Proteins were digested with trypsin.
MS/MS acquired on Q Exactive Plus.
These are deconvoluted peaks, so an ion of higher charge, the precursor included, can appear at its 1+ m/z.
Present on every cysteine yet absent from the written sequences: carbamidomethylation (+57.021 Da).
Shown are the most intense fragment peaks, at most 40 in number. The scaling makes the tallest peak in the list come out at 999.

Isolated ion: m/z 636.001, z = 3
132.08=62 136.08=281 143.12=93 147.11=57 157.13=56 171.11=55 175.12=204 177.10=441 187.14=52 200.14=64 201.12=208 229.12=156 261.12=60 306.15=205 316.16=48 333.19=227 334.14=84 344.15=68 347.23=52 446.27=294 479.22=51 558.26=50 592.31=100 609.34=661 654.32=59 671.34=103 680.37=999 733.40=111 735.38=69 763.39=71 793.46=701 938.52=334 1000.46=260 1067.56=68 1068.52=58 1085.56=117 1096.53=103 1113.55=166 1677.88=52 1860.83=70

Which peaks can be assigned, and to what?
immonium Y 136.08, int. GL-CO 143.12, int. GL 171.11, y1 175.12, a2 201.12, b2 229.12, y3 333.19, b3 344.15, y4 446.27, y5-NH3 592.31, y5 609.34, y6 680.37, y7 793.46, b9 1000.46, a10 1085.56, b10-NH3 1096.53, b10 1113.55, y15 1677.88

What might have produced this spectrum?
VEDVKEENGLLAYIGTR
ID confidence: firm

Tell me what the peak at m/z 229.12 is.
m/z 229.12 is due to b2, that is, the first 2 residues (VE), charge 1+.

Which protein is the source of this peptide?
RNA polymerase-associated protein RapA (rapA, A0A3R8Z3N8), residues 71 to 87.